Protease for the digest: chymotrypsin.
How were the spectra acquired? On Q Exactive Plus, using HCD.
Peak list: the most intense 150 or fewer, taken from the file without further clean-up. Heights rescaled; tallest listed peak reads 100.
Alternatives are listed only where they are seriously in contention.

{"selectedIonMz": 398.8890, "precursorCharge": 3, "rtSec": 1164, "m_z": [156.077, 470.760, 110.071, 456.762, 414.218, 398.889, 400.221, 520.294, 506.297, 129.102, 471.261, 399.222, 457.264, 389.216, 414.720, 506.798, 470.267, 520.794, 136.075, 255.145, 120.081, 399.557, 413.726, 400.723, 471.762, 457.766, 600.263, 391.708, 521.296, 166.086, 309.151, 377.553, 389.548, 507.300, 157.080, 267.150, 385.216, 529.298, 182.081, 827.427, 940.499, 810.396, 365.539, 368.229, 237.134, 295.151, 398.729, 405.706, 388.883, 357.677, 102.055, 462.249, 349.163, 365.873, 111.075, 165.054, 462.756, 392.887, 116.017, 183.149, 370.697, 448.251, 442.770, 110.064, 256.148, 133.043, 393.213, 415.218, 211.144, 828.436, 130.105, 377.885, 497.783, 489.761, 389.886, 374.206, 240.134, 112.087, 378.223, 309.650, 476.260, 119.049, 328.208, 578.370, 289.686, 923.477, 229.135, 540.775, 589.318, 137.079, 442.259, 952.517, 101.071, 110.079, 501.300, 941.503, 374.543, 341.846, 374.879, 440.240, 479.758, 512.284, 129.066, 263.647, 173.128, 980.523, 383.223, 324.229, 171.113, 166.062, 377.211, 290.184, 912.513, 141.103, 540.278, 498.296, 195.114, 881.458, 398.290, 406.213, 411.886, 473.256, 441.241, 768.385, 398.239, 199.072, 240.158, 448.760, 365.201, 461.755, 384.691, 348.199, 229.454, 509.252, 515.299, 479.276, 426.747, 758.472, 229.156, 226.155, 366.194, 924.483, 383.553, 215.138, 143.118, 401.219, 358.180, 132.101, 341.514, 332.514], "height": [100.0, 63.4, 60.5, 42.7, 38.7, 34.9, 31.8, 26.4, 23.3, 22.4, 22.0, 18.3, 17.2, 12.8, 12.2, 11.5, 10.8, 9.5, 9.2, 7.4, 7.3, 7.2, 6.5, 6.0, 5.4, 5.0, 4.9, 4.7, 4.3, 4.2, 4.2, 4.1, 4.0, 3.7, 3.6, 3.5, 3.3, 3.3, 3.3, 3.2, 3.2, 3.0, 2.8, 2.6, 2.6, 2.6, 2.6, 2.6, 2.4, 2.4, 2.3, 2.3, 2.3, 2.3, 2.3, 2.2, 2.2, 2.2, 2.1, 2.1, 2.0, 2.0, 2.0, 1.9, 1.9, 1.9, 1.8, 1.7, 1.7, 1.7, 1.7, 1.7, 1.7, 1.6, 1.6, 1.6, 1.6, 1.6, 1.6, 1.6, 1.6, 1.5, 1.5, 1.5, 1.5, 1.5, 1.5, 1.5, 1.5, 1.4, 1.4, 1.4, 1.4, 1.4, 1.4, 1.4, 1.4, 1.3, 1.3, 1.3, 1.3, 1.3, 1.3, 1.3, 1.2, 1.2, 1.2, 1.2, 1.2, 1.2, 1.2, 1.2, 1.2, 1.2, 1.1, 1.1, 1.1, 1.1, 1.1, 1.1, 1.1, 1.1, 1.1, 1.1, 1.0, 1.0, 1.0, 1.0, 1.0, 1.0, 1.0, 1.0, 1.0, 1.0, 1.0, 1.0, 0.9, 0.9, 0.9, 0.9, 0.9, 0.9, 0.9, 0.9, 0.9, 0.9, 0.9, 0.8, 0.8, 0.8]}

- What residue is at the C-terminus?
  Histidine, written H.

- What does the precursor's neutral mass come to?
  1193.645 Da, which is the difference m/z − 1.00728 multiplied by 3.

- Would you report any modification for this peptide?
  Yes, it is modified: carbamidomethylation on C5.

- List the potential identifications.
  {"RGRSC(+57.02)PIIVH": "99%"}

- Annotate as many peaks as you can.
  110.071 H immonium | 111.075 H immonium isotope | 112.087 R-NH3 immonium | 133.043 C(cam) immonium | 156.077 y1 | 157.080 y1 isotope | 183.149 int(PI-CO) | 211.144 int(PI) | 229.135 b4++ | 237.134 y2-H2O | 255.145 y2 | 256.148 y2 isotope | 289.686 y5++ | 290.184 y5++ isotope | 309.151 b5++ | 309.650 b5++ isotope | 324.229 int(PII) | 349.163 b6-NH3++ | 357.677 b6++ | 358.180 b6++ isotope | 368.229 y3 | 392.887 precursor-H2O+++ | 393.213 precursor-NH3+++ | 398.889 precursor+++ | 399.222 precursor+++ isotope | 399.557 precursor+++ 2nd isotope | 405.706 b7-NH3++ | 414.218 b7++ | 414.720 b7++ isotope | 415.218 b7++ 2nd isotope | 440.240 b4-NH3 | 461.755 b8-H2O++ | 462.249 b8-NH3++ | 470.760 b8++ | 471.261 b8++ isotope | 471.762 b8++ 2nd isotope | 520.294 b9++ | 520.794 b9++ isotope | 521.296 b9++ 2nd isotope | 578.370 y5 | 600.263 b5-NH3 | 810.396 b7-NH3 | 827.427 b7 | 828.436 b7 isotope

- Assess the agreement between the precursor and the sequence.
  Error in ppm: 0.0 (calculated m/z 398.8890).

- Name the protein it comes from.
  Receptor-type tyrosine-protein phosphatase-like N (PTPRN, Q16849), residues 899 to 908 (not unique: other genes encoding it, 1).

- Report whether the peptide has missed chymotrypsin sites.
  No missed sites.

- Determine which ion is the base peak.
  m/z 156.077 represents y1, namely the last residue (H), charge 1+.